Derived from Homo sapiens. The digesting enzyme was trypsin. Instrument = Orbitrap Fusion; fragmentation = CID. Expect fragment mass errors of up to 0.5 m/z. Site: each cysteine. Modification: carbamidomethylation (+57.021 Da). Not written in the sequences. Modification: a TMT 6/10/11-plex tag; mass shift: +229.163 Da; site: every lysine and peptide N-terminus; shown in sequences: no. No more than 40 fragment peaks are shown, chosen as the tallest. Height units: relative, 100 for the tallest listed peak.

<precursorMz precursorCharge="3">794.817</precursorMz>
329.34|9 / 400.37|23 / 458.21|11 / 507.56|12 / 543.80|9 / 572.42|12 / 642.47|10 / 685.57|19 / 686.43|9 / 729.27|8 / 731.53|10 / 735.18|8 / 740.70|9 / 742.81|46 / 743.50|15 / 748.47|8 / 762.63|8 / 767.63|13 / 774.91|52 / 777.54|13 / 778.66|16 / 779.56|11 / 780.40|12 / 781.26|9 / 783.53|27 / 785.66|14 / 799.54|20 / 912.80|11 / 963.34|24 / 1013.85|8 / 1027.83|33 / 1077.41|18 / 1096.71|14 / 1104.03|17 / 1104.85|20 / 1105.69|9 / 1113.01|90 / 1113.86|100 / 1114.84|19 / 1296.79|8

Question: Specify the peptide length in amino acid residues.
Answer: 16 amino acid residues.

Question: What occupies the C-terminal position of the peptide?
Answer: R, arginine.

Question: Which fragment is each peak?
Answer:
| m/z | ion |
|---|---|
| 1027.83 | y15++ or b13++ |
| 783.53 | b11-H2O++ |
| 963.34 | y14++ |
| 400.37 | y5++ |
| 799.54 | y5+ |
| 1104.85 | b15++ |
| 507.56 | y7++ |
| 458.21 | b2+ |
| 642.47 | y14+++ |
| 543.80 | b6++ |
| 329.34 | y3+ or b1+ |
| 1013.85 | y7+ |
| 1296.79 | y10+ |
| 735.18 | b10++ |
| 729.27 | b5+ |

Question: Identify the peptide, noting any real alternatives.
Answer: VEGTLKGPEVDLKGPR, 0.99

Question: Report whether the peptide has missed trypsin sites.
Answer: Cleavage was missed after K6 and K13, for a total of 2.